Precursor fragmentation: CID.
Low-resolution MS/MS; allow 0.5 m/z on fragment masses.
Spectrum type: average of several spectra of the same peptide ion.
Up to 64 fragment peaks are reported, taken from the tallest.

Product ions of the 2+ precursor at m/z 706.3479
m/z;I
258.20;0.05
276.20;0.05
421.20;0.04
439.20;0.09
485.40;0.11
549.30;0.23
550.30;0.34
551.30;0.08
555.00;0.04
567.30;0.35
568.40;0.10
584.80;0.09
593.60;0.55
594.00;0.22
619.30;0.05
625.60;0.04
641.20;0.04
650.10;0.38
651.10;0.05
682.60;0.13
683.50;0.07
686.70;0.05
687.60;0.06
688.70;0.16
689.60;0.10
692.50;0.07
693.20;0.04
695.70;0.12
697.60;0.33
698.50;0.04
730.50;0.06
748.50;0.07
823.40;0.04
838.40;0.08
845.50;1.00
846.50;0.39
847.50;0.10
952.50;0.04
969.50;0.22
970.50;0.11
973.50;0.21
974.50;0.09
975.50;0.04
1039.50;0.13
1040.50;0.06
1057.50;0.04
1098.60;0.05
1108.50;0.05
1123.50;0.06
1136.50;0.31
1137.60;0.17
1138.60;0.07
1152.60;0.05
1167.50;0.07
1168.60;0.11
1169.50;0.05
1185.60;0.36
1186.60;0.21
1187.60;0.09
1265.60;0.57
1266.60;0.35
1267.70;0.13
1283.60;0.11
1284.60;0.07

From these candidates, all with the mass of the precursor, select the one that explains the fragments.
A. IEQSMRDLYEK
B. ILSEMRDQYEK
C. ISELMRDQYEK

(B)
The b and y ions that match come to 10 for A, 17 for B and 14 for C.

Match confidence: firm, 99%
Interpreted peaks:
258.20  y2-H2O
276.20  y2
421.20  y3-H2O
439.20  y3
485.40  y7²⁺
549.30  y4-H2O
567.30  y4
568.40  y4+i
593.60  y9²⁺
650.10  y10²⁺
697.60  prec-H2O²⁺
730.50  b6
838.40  y6
845.50  b7
846.50  b7+i
952.50  y7-NH3
969.50  y7
970.50  y7+i
973.50  b8
974.50  b8+i
1098.60  y8
1108.50  a9
1136.50  b9
1137.60  b9+i
1167.50  y9-H2O
1168.60  y9-NH3
1169.50  y9-NH3+i
1185.60  y9
1186.60  y9+i
1265.60  b10
1266.60  b10+i